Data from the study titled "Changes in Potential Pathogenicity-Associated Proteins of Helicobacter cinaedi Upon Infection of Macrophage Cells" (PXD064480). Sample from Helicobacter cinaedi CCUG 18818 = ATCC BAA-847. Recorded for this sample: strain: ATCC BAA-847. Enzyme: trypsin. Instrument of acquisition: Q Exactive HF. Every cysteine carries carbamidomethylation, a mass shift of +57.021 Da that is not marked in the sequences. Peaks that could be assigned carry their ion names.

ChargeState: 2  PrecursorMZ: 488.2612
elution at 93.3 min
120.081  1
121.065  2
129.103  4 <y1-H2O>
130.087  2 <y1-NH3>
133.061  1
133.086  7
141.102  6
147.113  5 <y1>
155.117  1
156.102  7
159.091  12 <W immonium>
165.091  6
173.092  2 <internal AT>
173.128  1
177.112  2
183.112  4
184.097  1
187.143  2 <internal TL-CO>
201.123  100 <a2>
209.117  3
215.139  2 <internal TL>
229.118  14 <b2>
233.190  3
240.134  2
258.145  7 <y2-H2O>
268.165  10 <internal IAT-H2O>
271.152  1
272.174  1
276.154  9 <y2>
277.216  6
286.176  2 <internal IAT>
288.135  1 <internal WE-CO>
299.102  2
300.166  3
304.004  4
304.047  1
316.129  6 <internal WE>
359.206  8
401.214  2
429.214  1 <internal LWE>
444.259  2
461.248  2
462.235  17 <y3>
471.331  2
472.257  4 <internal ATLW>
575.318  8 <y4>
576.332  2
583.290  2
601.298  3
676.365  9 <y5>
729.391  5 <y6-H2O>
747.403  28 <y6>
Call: DIATLWEK, 0.99
Calculated mass: 974.5073 Da
Precursor mass error: +0.6 ppm
Bond coverage: 6 of 7
Protein match: Inosine-5'-monophosphate dehydrogenase (guaB, A0AAI8ML05)
Protein positions: 444-451
Organism: Helicobacter cinaedi